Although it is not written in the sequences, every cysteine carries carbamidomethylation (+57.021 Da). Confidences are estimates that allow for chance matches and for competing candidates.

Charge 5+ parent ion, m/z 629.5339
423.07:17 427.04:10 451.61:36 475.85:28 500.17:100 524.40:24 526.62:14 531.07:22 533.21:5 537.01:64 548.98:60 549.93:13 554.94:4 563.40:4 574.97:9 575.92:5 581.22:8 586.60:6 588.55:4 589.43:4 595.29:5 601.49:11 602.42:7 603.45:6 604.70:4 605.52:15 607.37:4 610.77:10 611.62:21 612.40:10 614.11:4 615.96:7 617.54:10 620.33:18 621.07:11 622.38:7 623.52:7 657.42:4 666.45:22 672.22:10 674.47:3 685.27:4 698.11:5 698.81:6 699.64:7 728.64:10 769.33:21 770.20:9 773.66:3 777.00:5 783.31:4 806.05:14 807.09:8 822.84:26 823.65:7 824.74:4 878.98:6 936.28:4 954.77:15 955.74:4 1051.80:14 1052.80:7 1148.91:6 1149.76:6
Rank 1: RRPNFDRPGDTPPTPPPPPPPEPLSGQVK (confidence 90%)
Mods: none
Molecular formula: C141H219N41O41
Monoisotopic mass: 3142.6312 Da
Explained intensity: 35%
Cleavages seen: 8 of 28
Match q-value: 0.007
Protein: Macro domain-containing protein (SELMODRAFT_107247, D8S1X2)
Residues: 6-34
Protein's organism: Selaginella moellendorffii
Measured neutral mass: 3142.633 Da
Peak annotations:
423.07 17 ?
427.04 10 ?
451.61 36 ?
475.85 28 ?
500.17 100 ?
524.40 24 b4
526.62 14 y10(2+)
531.07 22 ?
533.21 5 ?
537.01 64 b14(3+)
548.98 60 b9(2+)
549.93 13 ?
554.94 4 ?
563.40 4 ?
574.97 9 y11(2+)
575.92 5 ?
581.22 8 ?
586.60 6 ?
588.55 4 ?
589.43 4 ?
595.29 5 ?
601.49 11 ?
602.42 7 ?
603.45 6 ?
604.70 4 ?
605.52 15 ?
607.37 4 ?
610.77 10 ?
611.62 21 ?
612.40 10 ?
614.11 4 ?
615.96 7 ?
617.54 10 ?
620.33 18 ?
621.07 11 ?
622.38 7 ?
623.52 7 ?
657.42 4 ?
666.45 22 b18(3+)
672.22 10 y13(2+)
674.47 3 ?
685.27 4 ?
698.11 5 ?
698.81 6 ?
699.64 7 ?
728.64 10 y7
769.33 21 y15(2+)
770.20 9 ?
773.66 3 ?
777.00 5 ?
783.31 4 ?
806.05 14 ?
807.09 8 ?
822.84 26 ?
823.65 7 ?
824.74 4 ?
878.98 6 ?
936.28 4 ?
954.77 15 y9
955.74 4 y9 M+1
1051.80 14 y10
1052.80 7 y10 M+1
1148.91 6 y11
1149.76 6 y11 M+1

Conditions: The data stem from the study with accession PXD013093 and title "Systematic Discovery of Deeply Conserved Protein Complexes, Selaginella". Sample from Selaginella moellendorffii. Experimental condition: run type: fraction series; material: green tissue; extract: native protein extract, size exclusion chromatography; fraction: SEC fraction 33. Enzymatic digestion was performed using trypsin. Recorded on Orbitrap Fusion Lumos. The fragment scans are low resolution (about ±0.5 m/z).